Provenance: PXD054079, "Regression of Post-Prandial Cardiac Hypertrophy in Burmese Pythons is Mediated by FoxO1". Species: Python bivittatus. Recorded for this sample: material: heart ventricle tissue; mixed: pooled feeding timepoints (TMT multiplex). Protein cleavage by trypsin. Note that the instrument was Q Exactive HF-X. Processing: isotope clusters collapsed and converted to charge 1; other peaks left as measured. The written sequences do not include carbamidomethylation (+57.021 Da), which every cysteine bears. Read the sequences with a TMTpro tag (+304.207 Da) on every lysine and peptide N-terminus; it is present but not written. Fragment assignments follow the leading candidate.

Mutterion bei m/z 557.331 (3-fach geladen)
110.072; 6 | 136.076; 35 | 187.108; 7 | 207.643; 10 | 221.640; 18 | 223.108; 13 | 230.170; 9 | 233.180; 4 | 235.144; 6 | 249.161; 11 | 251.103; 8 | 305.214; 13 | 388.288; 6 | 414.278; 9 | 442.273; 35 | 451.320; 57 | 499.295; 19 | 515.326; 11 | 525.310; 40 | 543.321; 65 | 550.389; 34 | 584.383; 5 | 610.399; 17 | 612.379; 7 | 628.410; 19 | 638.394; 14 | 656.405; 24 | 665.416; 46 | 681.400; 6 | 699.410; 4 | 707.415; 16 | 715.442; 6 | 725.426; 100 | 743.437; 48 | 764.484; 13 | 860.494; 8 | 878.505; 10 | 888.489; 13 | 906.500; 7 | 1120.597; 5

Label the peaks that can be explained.
- imm. H, 110.072
- imm. Y, 136.076
- b1²⁺, 221.640
- internal-SY-CO, 223.108
- internal-SY, 251.103
- cleaved tag, 305.214
- a1, 414.278
- b1, 442.273
- y1, 451.320
- a2, 515.326
- b2-H2O, 525.310
- b2, 543.321
- y2, 550.389
- a3, 628.410
- b3-H2O, 638.394
- b3, 656.405
- y3, 665.416
- a4, 715.442
- b4-H2O, 725.426
- b4, 743.437
- y4, 764.484
- a5, 878.505
- b5-H2O, 888.489
- b5, 906.500
- b7, 1120.597

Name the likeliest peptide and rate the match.
HTLSYVDVK
Certainty: 0.99
Alternatives: n/a